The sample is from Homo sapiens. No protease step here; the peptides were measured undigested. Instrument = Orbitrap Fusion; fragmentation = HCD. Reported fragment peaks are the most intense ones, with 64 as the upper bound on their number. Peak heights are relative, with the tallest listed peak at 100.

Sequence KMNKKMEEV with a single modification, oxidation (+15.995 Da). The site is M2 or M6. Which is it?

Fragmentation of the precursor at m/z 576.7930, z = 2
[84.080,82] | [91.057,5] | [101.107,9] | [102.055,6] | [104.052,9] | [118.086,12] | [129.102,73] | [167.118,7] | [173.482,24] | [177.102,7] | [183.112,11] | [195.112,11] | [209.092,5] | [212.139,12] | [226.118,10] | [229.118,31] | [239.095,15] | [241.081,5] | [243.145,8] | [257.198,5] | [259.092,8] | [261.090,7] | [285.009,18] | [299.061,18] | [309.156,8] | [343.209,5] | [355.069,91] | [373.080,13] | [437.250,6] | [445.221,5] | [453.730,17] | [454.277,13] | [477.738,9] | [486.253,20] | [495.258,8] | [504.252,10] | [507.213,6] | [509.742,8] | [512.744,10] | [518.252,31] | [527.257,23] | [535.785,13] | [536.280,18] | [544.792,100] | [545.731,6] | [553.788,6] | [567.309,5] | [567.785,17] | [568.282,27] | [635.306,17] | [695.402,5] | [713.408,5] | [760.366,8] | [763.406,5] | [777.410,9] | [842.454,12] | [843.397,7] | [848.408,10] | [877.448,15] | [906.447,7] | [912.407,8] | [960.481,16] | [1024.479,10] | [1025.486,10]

Checked against y4 at 507.213, y5 at 635.306 and y7 at 877.448: M2 fits, no fit for M6. Localized to M2: KM(+15.99)NKKMEEV.

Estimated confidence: 0.99
Interpreted peaks: 84.080 is imm K-NH3, 101.107 is a1, 102.055 is imm E, 104.052 is imm M, 118.086 is y1, 212.139 is b2-CH4SO, 229.118 is y2-H2O, 445.221 is b7-NH3++, 453.730 is b7++, 454.277 is b4-CH4SO, 507.213 is y4, 509.742 is b8-NH3++, 512.744 is y8++, 518.252 is b8++, 544.792 is precursor-CH4SO++, 567.785 is precursor-H2O++, 568.282 is precursor-NH3++, 635.306 is y5, 713.408 is b6-CH4SO, 763.406 is y6, 777.410 is b6, 842.454 is b7-CH4SO, 877.448 is y7, 906.447 is b7, 960.481 is y8-CH4SO, 1024.479 is y8, 1025.486 is y8 13C